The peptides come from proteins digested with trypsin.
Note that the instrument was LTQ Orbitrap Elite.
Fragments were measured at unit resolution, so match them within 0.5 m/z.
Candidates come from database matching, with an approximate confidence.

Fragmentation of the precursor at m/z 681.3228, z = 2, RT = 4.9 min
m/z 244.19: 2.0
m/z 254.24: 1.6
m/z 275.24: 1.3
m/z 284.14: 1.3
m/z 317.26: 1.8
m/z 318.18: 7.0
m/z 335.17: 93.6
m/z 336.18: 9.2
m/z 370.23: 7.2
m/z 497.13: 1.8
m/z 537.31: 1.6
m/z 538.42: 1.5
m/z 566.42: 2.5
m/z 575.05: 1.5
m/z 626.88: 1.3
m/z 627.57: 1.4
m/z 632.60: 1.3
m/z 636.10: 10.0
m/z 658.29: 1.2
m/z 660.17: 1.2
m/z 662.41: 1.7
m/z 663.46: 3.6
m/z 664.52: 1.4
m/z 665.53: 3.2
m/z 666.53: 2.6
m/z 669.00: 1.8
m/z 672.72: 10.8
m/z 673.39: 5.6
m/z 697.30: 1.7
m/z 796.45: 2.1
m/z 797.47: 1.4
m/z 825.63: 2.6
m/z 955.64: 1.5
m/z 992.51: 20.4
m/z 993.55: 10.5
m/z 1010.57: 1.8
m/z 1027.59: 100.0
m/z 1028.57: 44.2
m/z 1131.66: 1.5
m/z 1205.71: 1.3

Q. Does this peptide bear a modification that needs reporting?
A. Yes, the peptide is modified: carbamidomethylation on C7 and carbamidomethylation on C10.

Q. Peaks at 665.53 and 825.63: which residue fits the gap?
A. The residue matching the gap of 160.10 is cysteine (C) with carbamidomethylation, residue mass 160.03.

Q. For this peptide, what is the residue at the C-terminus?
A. R (arginine).

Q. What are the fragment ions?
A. [(318.18, "y2-NH3"), (335.17, "y2"), (370.23, "b3"), (537.31, "y4"), (566.42, "b5"), (665.53, "b6"), (672.72, "precursor-H2O++"), (796.45, "y6"), (825.63, "b7"), (992.51, "y8"), (993.55, "y8 isotope"), (1027.59, "b9"), (1028.57, "b9 isotope")]

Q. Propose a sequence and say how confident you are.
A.
#1 VNRPVVC[+57.0215]SDC[+57.0215]R (0.99)